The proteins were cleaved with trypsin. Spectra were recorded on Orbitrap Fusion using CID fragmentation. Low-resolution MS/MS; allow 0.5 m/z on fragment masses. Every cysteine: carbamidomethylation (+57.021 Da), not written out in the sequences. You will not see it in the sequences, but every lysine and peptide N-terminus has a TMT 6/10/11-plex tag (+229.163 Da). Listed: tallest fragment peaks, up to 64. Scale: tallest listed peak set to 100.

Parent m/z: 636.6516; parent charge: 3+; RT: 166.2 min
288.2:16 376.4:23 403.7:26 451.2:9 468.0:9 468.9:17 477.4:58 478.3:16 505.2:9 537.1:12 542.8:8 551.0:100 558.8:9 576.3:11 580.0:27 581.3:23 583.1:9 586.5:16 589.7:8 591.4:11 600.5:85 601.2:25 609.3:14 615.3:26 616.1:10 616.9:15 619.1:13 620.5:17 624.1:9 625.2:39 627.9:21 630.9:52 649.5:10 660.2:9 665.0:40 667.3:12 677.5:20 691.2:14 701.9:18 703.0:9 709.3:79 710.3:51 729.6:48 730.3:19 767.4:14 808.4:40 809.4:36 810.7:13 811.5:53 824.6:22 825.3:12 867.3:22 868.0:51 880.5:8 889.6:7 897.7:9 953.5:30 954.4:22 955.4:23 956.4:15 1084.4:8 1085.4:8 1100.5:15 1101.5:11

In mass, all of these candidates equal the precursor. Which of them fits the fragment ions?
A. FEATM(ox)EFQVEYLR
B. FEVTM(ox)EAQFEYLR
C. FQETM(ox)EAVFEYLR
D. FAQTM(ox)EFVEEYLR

Choice D, FAQTM(ox)EFVEEYLR. b and y ions matched: 11 for A, 4 for B, 6 for C and 16 for D.

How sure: very strong
Assigned peaks:
m/z 551.0: b7++
m/z 600.5: b8++
m/z 709.3: y5
m/z 477.4: b6++
m/z 630.9: precursor-H2O+++
m/z 729.6: b10++
m/z 808.4: y6
m/z 665.0: b9++
m/z 953.5: b6
m/z 955.4: y7
m/z 867.3: b12++
m/z 954.4: b6 13C
m/z 677.5: b4
m/z 288.2: y2
m/z 956.4: y7 13C
m/z 1100.5: b7
m/z 691.2: y5-H2O
m/z 667.3: y10++
m/z 1101.5: b7 13C
m/z 591.4: b8-H2O++
m/z 576.3: b3
m/z 660.2: b4-NH3
m/z 451.2: y3
m/z 542.8: y8++
m/z 1084.4: y8